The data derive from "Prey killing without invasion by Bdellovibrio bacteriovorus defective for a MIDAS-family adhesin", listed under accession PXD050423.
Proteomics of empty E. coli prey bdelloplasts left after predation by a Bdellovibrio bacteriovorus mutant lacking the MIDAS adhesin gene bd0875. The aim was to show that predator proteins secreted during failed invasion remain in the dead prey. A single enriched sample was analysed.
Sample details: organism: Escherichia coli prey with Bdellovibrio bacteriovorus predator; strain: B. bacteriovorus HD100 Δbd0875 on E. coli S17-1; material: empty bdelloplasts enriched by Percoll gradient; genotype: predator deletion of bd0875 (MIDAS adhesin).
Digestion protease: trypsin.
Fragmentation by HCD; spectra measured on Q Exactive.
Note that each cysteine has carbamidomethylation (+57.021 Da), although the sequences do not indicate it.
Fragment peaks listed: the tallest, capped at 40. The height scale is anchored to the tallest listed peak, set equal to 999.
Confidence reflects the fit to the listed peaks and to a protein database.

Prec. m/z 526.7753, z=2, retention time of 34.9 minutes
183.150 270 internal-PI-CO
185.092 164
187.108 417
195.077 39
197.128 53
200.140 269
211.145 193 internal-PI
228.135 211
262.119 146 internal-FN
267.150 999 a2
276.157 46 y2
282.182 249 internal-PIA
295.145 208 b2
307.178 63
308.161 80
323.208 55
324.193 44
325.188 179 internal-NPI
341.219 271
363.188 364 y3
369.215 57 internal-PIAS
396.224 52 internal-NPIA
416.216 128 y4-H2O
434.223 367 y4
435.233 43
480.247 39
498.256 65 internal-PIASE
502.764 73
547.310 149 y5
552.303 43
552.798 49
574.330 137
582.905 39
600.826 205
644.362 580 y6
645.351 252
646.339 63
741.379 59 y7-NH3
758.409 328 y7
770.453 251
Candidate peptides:
1) FFNPIASEK [confident, 99%]
Molecular formula: C50H73N11O14 | Calculated mass: 1051.5338 Da | Precursor mass error: +2.1 ppm | Intensity explained: 61% | Backbone bonds with an ion: 6 of 8 | Termini: one end was not made by the enzyme | Stretches of unproven order: E8-K9